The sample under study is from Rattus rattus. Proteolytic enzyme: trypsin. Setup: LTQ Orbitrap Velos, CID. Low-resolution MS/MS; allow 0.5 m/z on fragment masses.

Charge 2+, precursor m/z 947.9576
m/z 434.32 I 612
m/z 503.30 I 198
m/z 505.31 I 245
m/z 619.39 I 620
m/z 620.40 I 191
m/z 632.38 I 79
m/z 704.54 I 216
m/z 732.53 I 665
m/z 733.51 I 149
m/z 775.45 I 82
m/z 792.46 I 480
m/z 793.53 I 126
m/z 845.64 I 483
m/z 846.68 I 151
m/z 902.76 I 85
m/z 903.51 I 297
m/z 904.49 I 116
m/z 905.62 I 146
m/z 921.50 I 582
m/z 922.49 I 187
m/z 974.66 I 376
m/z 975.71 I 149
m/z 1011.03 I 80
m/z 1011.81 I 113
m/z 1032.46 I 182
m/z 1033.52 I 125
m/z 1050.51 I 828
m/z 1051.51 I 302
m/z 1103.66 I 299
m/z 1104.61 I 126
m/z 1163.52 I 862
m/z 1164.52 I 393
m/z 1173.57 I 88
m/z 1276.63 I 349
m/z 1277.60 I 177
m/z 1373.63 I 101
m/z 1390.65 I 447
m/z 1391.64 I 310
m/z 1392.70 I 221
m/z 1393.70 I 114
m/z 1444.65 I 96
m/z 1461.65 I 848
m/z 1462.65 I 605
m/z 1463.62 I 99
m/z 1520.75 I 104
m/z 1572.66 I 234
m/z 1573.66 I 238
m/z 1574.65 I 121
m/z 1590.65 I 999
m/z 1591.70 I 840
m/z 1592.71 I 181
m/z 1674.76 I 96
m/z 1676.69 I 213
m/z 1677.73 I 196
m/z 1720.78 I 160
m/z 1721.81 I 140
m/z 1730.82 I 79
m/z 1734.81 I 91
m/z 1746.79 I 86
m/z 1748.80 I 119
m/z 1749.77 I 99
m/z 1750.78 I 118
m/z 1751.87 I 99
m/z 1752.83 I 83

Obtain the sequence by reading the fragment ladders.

Given a precursor m/z of 947.9576 and a charge of 2+, the neutral mass equals 1893.901 Da.

y series from the C-terminal end, starting value H2O + H+ (19.018):
y? 503.30: +484.28 = unidentified residues
y? 632.38: +129.08 = E
y? 792.46: +160.08 = C(+57.02)
y? 921.50: +129.04 = E
y? 1050.51: +129.01 = E
y? 1163.52: +113.01 = L/I
y? 1276.63: +113.11 = L/I
y? 1390.65: +114.02 = N
y? 1461.65: +71.00 = A
How far from the last y ion to MH+? 433.26 = E with the terminal +304.21

Take a proton (1.007) as the start and read the b series from the N-terminus:
b1 434.32: +433.31 = E with the terminal +304.21
b2 505.31: +70.99 = A
b3 619.39: +114.08 = N
b4 732.53: +113.14 = L/I
b5 845.64: +113.11 = L/I
b6 974.66: +129.02 = E
b7 1103.66: +129.00 = E
b? 1520.75: +417.09 = unidentified residues
b? 1720.78: +200.03 = a gap that could be A + E, or L/I + S, or T + V
From the final b ion to the full peptide (MH+, water subtracted): 156.12 = R

Across the two ladders, b 1520.75 to the complement of y 503.30: 128.13 = Q

What the steps support is [+304.2054]-EANLLEEC[+57.0215]EQ[gap 200.03]R; they leave the rest open. L is written for L/I.

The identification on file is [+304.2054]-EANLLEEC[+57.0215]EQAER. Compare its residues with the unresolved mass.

200.03 = AE (calculated 200.080)
Total: 1893.905 Da calculated, 1893.901 Da from the precursor.

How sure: 99%
Peak identities: 503.30 [y4], 632.38 [y5], 792.46 [y6], 921.50 [y7], 1050.51 [y8], 1163.52 [y9], 1276.63 [y10], 1390.65 [y11], 1461.65 [y12], 434.32 [b1], 505.31 [b2], 619.39 [b3], 732.53 [b4], 845.64 [b5], 974.66 [b6], 1103.66 [b7], 1520.75 [b10], 1720.78 [b12], 775.45 [y6-NH3], 903.51 [y7-H2O], 1032.46 [y8-H2O], 1373.63 [y11-NH3], 1444.65 [y12-NH3], 704.54 [a4], 620.40 [b3 isotope], 733.51 [b4 isotope], 793.53 [y6 isotope], 846.68 [b5 isotope], 904.49 [y7-H2O isotope], 922.49 [y7 isotope], 975.71 [b6 isotope], 1033.52 [y8-H2O isotope], 1051.51 [y8 isotope], 1104.61 [b7 isotope], 1164.52 [y9 isotope], 1277.60 [y10 isotope], 1391.64 [y11 isotope], 1462.65 [y12 isotope], 1721.81 [b12 isotope]